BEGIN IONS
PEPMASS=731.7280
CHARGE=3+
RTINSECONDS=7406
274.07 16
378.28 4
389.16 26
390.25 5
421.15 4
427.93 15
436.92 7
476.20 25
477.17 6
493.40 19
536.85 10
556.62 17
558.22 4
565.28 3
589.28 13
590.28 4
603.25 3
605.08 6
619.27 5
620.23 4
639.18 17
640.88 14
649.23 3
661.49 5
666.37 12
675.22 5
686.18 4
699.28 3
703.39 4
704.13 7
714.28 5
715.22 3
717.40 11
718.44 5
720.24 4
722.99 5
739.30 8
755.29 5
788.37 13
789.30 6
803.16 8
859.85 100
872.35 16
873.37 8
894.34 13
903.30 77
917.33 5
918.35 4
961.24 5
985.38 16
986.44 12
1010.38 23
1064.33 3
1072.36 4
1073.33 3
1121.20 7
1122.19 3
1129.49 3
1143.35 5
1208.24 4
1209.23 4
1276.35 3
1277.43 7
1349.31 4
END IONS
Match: (+229.16)-SQIQSVISGFEAQLSDVR (almost certain, 99%)
Mods: a TMT 6/10/11-plex tag on the N-terminus | Molecular formula: C92[13C]4H158N25[15N]O32 | Calculated monoisotopic mass: 2192.1640 Da | Precursor error: -0.8 ppm | Explained intensity: 64% | Bonds covered: 13 of 17 | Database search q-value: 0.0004 | Neutral mass: 2192.162 Da | Cleavage: one end was not made by the enzyme | Order not shown by the fragments: S1-I3, Q4-V6
Peak labels: 274.07 y2, 389.16 y3, 390.25 y3 isotope, 476.20 y4, 477.17 y4 isotope, 493.40 b7^2+, 536.85 b8^2+, 558.22 b3, 565.28 b9^2+, 589.28 y5, 590.28 y5 isotope, 639.18 b10^2+, 661.49 y12^2+, 699.28 y6-H2O, 703.39 b11^2+, 717.40 y6, 718.44 y6 isotope, 755.29 b5-H2O, 788.37 y7, 789.30 y7 isotope, 859.85 b14^2+, 872.35 b6, 873.37 b6 isotope, 903.30 b15^2+, 917.33 y8, 1010.38 b17^2+, 1129.49 b9

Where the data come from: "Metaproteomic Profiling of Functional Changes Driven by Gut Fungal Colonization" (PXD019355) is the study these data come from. The sample was obtained from Mus musculus. Conditions of this sample: material: jejunal tissue. The proteins were cleaved with trypsin. The spectra come from Orbitrap Fusion Lumos, and fragmentation was by CID. MS2 resolution: low (0.5 m/z tolerance).